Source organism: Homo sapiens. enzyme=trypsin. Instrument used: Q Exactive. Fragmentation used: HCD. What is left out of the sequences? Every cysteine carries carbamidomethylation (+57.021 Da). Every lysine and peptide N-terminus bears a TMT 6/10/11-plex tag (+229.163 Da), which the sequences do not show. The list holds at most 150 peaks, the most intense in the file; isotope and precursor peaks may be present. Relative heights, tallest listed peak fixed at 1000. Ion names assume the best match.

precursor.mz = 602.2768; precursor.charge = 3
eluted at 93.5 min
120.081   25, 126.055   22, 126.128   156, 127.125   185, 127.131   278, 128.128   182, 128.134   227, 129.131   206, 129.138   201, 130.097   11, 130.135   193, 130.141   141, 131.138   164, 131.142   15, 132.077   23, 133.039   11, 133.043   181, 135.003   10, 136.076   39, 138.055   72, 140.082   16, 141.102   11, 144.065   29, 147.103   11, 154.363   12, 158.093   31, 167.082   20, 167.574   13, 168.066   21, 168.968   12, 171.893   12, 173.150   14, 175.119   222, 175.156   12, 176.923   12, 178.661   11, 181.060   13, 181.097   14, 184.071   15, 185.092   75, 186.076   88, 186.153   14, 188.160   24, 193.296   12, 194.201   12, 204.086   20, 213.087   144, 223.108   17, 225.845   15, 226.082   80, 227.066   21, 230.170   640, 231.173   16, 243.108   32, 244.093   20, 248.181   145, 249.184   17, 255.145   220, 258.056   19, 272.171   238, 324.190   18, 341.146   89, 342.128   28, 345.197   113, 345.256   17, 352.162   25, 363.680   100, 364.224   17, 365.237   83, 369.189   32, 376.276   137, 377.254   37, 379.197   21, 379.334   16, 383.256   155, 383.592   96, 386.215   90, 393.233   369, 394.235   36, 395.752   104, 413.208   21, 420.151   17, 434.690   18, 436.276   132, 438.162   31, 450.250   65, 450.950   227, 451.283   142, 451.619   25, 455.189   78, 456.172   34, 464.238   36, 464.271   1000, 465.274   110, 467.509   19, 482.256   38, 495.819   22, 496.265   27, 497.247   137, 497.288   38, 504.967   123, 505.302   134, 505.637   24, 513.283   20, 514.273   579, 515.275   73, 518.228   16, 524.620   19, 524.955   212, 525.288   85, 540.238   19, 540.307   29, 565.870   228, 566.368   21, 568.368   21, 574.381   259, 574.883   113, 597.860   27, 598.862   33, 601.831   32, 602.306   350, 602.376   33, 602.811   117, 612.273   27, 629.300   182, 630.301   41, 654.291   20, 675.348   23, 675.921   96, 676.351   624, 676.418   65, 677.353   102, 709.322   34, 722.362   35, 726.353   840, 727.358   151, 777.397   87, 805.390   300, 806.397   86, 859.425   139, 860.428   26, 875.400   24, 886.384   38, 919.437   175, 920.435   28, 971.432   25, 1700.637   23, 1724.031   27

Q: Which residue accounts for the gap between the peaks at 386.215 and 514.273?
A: With a residue mass of 128.059, glutamine (Q) matches the gap of 128.058.

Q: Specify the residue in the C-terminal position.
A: R, that is, arginine.

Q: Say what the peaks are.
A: y1 175.119, y2 272.171, y3 386.215, y4 514.273, y5 629.300, y6 726.353, y6(2+) 363.680, y7 886.384, b1 393.233, b2 464.271, b4 676.351, b5 805.390, b6 919.437, y1-NH3 158.093, y2-NH3 255.145, y3-NH3 369.189, y4-H2O 496.265, y4-NH3 497.247, y5-NH3 612.273, y6-NH3 709.322, y7-H2O(2+) 434.690, a1 365.237, a2 436.276, a5 777.397, int(PD-CO) 185.092, int(PD) 213.087, int(EN-H2O) 226.082, int(QN) 243.108, int(EN) 244.093, int(PDQ) 341.146, int(PDE) 342.128, int(PDQN) 455.189, int(PDEN) 456.172, imm(C(cam)) 133.043, imm(Y) 136.076, cleaved tag 230.170, reporter ion 126.128, reporter ion 127.125, reporter ion 127.131, reporter ion 128.128, reporter ion 128.134, reporter ion 129.131, reporter ion 129.138, reporter ion 130.135, reporter ion 130.141, reporter ion 131.138, reporter ion 131.142, cleaved tag isotope 231.173, b1 isotope 394.235, b2 isotope 465.274, y4 isotope 515.275, y5 isotope 630.301, b4 isotope 677.353, y6 isotope 727.358, b5 isotope 806.397, b6 isotope 920.435

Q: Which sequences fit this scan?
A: YAPDENCPDQNPR - 99%

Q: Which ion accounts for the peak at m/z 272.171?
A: Identity of m/z 272.171: y2 - the last 2 residues (PR), charge 1+.

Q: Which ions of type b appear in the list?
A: b1, b2, b4, b5 and b6.

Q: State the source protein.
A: Cell surface hyaluronidase CEMIP2 (CEMIP2, Q9UHN6), residues 107 to 119.